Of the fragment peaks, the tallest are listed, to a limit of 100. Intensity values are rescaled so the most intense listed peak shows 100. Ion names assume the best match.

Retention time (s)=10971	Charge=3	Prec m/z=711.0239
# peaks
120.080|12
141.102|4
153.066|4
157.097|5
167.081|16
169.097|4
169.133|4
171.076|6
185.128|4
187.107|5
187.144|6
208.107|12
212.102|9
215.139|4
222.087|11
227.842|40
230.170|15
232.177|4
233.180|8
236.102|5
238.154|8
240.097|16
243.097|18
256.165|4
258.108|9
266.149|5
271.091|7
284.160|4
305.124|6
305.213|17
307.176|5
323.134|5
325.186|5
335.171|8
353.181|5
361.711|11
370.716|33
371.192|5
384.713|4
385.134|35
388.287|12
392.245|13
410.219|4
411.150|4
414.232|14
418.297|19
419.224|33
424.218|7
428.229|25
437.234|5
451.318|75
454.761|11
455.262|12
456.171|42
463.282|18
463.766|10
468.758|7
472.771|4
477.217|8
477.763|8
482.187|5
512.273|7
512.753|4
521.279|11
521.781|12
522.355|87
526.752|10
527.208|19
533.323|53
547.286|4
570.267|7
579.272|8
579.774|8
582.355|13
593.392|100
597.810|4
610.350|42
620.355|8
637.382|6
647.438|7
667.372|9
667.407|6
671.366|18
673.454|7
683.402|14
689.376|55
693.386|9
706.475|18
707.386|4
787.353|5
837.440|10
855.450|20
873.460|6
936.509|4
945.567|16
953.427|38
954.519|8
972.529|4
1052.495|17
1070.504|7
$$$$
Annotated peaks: 451.318 -> y1 | 522.355 -> y2 | 593.392 -> y3 | 706.475 -> y4 | 418.297 -> b1 | 533.323 -> b2 | 620.355 -> b3 | 787.353 -> b4 | 1070.504 -> b7 | 689.376 -> b4-98 | 873.460 -> b6-98 | 953.427 -> b6-18 | 972.529 -> b7-98 | 1052.495 -> b7-18 | 256.165 -> int(LAA) | 266.149 -> int(PSV-18) | 284.160 -> int(PSV) | 371.192 -> int(PSVS) | 305.213 -> intact tag
Match: [TMTpro]-LDSS[Phospho]PSVSS[Phospho]TLAAK[TMTpro], probability 35% or [TMTpro]-LDSS[Phospho]PSVS[Phospho]STLAAK[TMTpro], probability 35% or [TMTpro]-LDSS[Phospho]PS[Phospho]VSSTLAAK[TMTpro], probability 15% or [TMTpro]-LDSS[Phospho]PSVSST[Phospho]LAAK[TMTpro], probability 5%
Positional isomers that this scan does not fully resolve.
Protein: Treacle protein (TCOF1, Q13428); Taxon: Homo sapiens; Observed mass: 2130.050 Da

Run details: The sample comes from Homo sapiens. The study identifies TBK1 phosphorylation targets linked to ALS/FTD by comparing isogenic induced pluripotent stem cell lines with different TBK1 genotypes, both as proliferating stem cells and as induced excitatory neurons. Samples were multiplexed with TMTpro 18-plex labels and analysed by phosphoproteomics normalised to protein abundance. Cell pellets lysed in guanidine HCl, reduced, alkylated, LysC/trypsin digested, TMTpro 18-plex labelled and pooled; TiO2 phosphopeptide enrichment with flow-through kept; high-pH reversed-phase fractionation; Orbitrap LC-MS/MS with HCD MS2. Sample details: method: TMTpro 18-plex, Orbitrap HCD MS2. Peptides were produced with trypsin as the protease. The experiment used HCD for fragmentation.